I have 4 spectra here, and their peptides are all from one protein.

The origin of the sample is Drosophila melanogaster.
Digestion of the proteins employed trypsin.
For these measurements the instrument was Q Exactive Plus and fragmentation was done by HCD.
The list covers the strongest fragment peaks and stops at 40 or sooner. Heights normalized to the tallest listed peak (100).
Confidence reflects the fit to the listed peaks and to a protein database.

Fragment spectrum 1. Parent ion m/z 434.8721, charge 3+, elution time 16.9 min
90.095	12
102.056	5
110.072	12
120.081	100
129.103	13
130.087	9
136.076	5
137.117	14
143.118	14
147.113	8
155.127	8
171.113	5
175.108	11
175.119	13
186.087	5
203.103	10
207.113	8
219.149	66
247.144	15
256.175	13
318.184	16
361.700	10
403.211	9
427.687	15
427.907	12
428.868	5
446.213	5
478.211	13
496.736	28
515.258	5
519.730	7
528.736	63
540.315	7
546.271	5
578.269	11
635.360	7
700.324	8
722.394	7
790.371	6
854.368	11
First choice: FVTTSDDKSM[+15.9949]R
Posterior probability: 99%
Labelled peaks:
175.119	y1
854.368	y7
427.687	y7²⁺
478.211	y8²⁺
528.736	y9²⁺
578.269	y10²⁺
247.144	b2
790.371	y7-CH4SO
446.213	y8-CH4SO²⁺
496.736	y9-CH4SO²⁺
519.730	y9-H2O²⁺
546.271	y10-CH4SO²⁺
219.149	a2
428.868	precursor-H2O³⁺
175.108	internal-TT-CO
203.103	internal-TT
120.081	imm F

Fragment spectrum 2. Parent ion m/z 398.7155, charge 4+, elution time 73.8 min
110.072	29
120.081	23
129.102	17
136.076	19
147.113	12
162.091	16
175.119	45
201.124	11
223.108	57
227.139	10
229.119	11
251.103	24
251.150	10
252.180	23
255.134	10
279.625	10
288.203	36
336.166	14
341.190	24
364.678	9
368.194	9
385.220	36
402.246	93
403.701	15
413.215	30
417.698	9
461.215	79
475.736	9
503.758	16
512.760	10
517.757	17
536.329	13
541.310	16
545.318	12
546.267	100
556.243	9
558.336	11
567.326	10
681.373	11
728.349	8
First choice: SYLHAPHDLGVNLR
Posterior probability: 99%
Labelled peaks:
175.119	y1
288.203	y2
402.246	y3
558.336	y5
251.103	b2
403.701	b7²⁺
461.215	b8²⁺
517.757	b9²⁺
546.267	b10²⁺
385.220	y3-NH3
541.310	y5-NH3
223.108	a2
201.124	internal-DL-CO
229.119	internal-DL
251.150	internal-LH
110.072	imm H
136.076	imm Y

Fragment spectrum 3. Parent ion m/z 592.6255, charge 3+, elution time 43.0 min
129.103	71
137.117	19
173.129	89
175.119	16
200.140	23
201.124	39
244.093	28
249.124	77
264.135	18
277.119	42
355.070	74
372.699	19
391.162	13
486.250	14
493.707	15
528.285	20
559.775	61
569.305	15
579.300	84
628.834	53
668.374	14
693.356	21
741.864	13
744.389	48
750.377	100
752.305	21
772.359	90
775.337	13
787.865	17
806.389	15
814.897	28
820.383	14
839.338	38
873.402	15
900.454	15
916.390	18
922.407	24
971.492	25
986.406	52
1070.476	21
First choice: FENEVSVAKPNEQER
Posterior probability: 99%
Labelled peaks:
175.119	y1
772.359	y6
900.454	y7
971.492	y8
486.250	y8²⁺
579.300	y10²⁺
628.834	y11²⁺
693.356	y12²⁺
750.377	y13²⁺
814.897	y14²⁺
277.119	b2
391.162	b3
741.864	y13-NH3²⁺
806.389	y14-NH3²⁺
249.124	a2
200.140	internal-AK
244.093	internal-EN

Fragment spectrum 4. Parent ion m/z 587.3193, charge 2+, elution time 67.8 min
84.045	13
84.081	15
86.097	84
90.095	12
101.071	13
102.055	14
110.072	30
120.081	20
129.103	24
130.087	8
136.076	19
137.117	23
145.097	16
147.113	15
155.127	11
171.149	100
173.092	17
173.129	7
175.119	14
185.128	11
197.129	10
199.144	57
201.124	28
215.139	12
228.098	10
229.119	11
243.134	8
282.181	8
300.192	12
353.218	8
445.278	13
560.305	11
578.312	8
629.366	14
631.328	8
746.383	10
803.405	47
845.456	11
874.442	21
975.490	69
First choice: VVTAGWDGQIK
Posterior probability: 99%
Labelled peaks:
147.113	y1
445.278	y4
560.305	y5
746.383	y6
803.405	y7
874.442	y8
975.490	y9
199.144	b2
300.192	b3
129.103	y1-H2O
130.087	y1-NH3
282.181	b3-H2O
353.218	b4-H2O
171.149	a2
578.312	precursor-H2O²⁺
145.097	internal-TA-CO
173.092	internal-TA
173.129	internal-VT-CO
201.124	internal-VT
84.045	imm Q-NH3
84.081	imm K-NH3
86.097	imm L/I
101.071	imm Q

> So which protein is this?
Pre-mRNA-processing factor 17 (CDC40, Q9VD52).

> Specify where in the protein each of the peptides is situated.
FENEVSVAKPNEQER (196-210), SYLHAPHDLGVNLR (250-263), FVTTSDDKSMR (430-440), VVTAGWDGQIK (563-573).

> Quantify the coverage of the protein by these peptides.
Residue count: 51 covered of 576 total (9%).